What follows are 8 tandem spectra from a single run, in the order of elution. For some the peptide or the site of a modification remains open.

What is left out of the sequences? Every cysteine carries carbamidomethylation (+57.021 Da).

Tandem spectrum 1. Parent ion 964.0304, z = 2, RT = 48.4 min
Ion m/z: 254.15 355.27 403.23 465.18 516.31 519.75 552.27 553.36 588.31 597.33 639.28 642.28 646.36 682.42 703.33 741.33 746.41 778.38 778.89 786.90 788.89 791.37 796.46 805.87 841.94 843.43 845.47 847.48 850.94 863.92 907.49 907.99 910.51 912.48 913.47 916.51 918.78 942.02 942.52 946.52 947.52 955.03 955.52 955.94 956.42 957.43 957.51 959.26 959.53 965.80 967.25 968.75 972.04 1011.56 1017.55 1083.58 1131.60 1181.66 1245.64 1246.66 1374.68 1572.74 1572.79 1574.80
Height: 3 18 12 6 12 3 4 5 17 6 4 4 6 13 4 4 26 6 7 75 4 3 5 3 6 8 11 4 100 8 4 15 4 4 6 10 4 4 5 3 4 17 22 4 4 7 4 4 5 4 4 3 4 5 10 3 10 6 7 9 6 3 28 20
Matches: unknown
Measured neutral mass: 1926.046 Da

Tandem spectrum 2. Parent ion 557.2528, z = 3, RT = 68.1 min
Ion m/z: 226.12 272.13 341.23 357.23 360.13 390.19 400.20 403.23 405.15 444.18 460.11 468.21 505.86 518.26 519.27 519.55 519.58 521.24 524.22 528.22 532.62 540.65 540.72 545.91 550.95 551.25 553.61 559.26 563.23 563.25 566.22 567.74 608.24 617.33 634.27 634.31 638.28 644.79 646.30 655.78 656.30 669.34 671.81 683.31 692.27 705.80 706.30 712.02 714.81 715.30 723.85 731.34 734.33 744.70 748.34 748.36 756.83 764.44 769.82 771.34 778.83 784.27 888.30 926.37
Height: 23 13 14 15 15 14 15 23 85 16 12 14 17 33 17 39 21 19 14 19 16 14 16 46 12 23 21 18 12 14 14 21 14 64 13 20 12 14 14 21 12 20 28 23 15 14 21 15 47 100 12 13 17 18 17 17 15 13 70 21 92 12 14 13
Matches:
* LQGEVEDLMVDVER, carrying a calcium ion in place of two protons (+37.947 Da) at an undetermined site, probability 40%
Measured neutral mass: 1668.737 Da
Identified fragments: y3 = 403.23 | y4 = 518.26 | precursor-H2O^3 = 551.25 | y9-H2O^2 = 563.23 | y5 = 617.33 | y12-H2O^2 = 705.80 | y12-NH3^2 = 706.30 | y12^2 = 714.81 | y6-NH3 = 731.34 | y6 = 748.36 | y13-H2O^2 = 769.82 | y13^2 = 778.83

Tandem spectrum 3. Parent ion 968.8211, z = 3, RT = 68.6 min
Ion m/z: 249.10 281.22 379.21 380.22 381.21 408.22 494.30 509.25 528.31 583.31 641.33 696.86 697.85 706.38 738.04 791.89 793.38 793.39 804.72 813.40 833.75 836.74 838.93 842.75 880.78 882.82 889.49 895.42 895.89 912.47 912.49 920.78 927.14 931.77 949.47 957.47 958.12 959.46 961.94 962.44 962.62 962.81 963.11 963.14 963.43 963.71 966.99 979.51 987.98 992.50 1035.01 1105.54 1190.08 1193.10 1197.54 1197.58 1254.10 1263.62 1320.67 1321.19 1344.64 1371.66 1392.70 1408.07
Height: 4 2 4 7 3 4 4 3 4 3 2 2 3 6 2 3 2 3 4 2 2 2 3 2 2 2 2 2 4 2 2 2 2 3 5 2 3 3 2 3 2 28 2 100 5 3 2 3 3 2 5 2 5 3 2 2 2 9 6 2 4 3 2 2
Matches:
* QHIFGLHVANYMTSLKE(me)ENPD(me)AYAK, probability 15%
* QHIFGLHVANYMTSLKE(me)E(me)NPDAYAK, probability 10%
* QHIFGLHVANYMTSLKEE(me)NPD(me)AYAK, probability 5%
The peaks do not settle the modification site.
Measured neutral mass: 2903.441 Da
Identified fragments (best match): b2-NH3 = 249.10 | b3 = 379.21 | y3 = 381.21 | b7-H2O^2 = 408.22 | b4-NH3 = 509.25 | b5 = 583.31 | y12^2 = 696.86 | b14-NH3^2 = 791.89 | y22^3 = 842.75 | b16-NH3^2 = 912.47 | precursor-H2O^3 = 962.81 | precursor-NH3^3 = 963.14 | b17^2 = 992.50 | b19-NH3^2 = 1105.54 | y21^2 = 1190.08 | b22-NH3^2 = 1254.10 | y22^2 = 1263.62 | y12 = 1392.70

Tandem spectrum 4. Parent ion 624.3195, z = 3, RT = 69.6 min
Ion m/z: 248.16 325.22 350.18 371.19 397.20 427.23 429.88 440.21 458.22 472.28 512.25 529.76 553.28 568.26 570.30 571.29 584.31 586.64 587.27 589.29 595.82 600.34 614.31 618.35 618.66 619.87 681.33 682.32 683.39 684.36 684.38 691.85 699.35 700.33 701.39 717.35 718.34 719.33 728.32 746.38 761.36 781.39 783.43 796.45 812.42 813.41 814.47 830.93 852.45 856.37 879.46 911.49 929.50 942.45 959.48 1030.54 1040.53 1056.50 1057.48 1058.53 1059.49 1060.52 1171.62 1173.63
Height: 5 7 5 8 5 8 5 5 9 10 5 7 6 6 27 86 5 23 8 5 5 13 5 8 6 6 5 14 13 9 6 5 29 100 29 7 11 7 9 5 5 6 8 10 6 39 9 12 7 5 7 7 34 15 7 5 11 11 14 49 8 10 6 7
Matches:
* TKLEQTLDELEGN(-nh3)LER, probability 35%
* TKLEQTLDEIEGN(-nh3)LER, probability 35%
Leucine and isoleucine cannot be told apart here.
Measured neutral mass: 1869.937 Da
Identified fragments (best match): b3-H2O = 325.22 | internal-LEQ = 371.19 | internal-QTLD = 458.22 | b4 = 472.28 | y5-H2O = 553.28 | y5 = 571.29 | b5 = 600.34 | y6-H2O = 682.32 | b6-NH3 = 684.36 | y6 = 700.33 | b6 = 701.39 | b7-H2O = 796.45 | y7 = 813.41 | b7 = 814.47 | b8-H2O = 911.49 | b8 = 929.50 | y8 = 942.45 | a9 = 1030.54 | b9-H2O = 1040.53 | y9 = 1057.48 | b9 = 1058.53 | b10 = 1171.62

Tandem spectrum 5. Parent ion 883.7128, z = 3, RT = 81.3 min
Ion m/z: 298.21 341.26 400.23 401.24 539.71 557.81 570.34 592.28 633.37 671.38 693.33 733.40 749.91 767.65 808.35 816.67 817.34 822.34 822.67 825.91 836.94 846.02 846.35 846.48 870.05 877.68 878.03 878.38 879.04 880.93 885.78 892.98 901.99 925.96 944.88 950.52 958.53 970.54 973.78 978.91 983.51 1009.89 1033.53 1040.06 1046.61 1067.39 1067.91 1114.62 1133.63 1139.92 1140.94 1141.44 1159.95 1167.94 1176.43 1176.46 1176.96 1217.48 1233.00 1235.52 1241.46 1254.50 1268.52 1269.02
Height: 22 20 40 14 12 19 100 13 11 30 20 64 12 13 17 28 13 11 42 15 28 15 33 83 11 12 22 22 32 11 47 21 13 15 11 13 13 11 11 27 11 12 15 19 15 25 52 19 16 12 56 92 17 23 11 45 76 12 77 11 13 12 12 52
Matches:
* LALAFDMYDYNNTGTIDTNEMAK, carrying a calcium ion in place of two protons (+37.947 Da) at an undetermined site, probability 40%
Measured neutral mass: 2648.117 Da
Identified fragments: b3 = 298.21 | y5 = 592.28 | y6 = 693.33 | y7 = 808.35 | y21^3 = 822.34 | y22^3 = 846.02 | y22^3+i = 846.35 | precursor-NH3^3 = 878.03 | y17^2 = 1009.89 | y18^2 = 1067.39 | y19^2 = 1140.94 | y19^2+i = 1141.44 | y20-NH3^2 = 1167.94 | y20^2 = 1176.46 | y20^2+i = 1176.96 | y21^2 = 1233.00 | y22^2 = 1268.52

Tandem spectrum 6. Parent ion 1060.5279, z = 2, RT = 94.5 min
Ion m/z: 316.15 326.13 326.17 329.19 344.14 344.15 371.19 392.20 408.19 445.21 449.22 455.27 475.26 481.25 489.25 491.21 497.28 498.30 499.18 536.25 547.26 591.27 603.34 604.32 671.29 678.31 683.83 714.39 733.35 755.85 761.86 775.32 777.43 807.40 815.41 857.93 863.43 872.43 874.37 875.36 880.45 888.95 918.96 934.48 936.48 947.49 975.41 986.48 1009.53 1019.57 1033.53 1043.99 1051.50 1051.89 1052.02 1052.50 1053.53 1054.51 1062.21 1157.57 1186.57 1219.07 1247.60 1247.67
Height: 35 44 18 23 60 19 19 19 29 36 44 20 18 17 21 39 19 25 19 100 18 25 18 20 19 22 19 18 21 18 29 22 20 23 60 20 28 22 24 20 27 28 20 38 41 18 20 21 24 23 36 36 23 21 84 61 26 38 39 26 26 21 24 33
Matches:
* DDLFNT(-h2o)NATIVADLVSACAK, probability 35%
Measured neutral mass: 2119.041 Da
Identified fragments: a3 = 316.15 | b3-H2O = 326.13 | b3 = 344.14 | y4 = 449.22 | b4 = 491.21 | y5 = 536.25 | y16^2 = 815.41 | y8 = 863.43 | y17-NH3^2 = 880.45 | y17^2 = 888.95 | y18-H2O^2 = 936.48 | y10 = 1033.53 | precursor-H2O^2 = 1051.50 | precursor-NH3^2 = 1052.02 | b11 = 1186.57 | y12 = 1247.67

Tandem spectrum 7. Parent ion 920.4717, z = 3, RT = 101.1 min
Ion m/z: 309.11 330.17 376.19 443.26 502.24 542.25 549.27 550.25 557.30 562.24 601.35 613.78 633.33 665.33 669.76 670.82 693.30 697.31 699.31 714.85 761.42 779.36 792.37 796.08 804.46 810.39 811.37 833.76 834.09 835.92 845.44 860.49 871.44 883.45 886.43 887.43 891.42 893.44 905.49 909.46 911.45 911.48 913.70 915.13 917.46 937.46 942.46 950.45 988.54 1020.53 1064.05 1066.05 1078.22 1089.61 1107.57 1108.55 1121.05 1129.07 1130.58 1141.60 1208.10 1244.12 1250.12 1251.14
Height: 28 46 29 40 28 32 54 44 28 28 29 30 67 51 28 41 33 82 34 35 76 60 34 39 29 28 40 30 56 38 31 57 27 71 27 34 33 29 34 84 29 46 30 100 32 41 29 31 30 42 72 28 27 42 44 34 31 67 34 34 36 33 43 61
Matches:
* LFDKESNGLMSLAELTQVLVAMAEK + a sodium ion in place of a proton (+21.982 Da) (site open), probability 90%
Measured neutral mass: 2758.393 Da
Identified fragments: y3-NH3 = 330.17 | b3 = 376.19 | y5 = 549.27 | b5 = 633.33 | y7 = 761.42 | b14^2 = 779.36 | y23^3 = 833.76 | y23^3+i = 834.09 | b15^2 = 835.92 | y8 = 860.49 | b16^2 = 886.43 | b8 = 891.42 | b17^2 = 950.45 | y9 = 988.54 | y19^2 = 1020.53 | y20^2 = 1064.05 | y10 = 1089.61 | b21^2 = 1141.60 | y23^2 = 1250.12

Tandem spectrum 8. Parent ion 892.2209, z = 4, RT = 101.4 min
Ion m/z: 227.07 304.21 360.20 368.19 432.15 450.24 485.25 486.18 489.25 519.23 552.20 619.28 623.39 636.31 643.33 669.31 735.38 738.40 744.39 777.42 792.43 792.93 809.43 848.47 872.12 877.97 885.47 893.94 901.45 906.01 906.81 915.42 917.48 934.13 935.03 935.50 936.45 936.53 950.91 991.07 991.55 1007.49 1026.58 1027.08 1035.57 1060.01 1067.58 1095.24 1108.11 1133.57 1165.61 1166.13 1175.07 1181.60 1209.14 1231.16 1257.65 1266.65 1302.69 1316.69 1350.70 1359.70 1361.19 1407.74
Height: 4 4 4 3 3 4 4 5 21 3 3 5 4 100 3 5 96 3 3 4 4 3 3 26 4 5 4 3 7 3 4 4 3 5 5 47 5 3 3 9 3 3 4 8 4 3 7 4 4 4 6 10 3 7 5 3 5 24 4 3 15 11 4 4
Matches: unassigned
Measured neutral mass: 3564.854 Da

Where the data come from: The sample analysed here came from Adineta vaga. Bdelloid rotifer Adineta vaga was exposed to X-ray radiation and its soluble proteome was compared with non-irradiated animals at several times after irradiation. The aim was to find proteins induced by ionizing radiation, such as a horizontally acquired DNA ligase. Enzyme used for proteolysis: trypsin. The measurements were made on timsTOF Pro.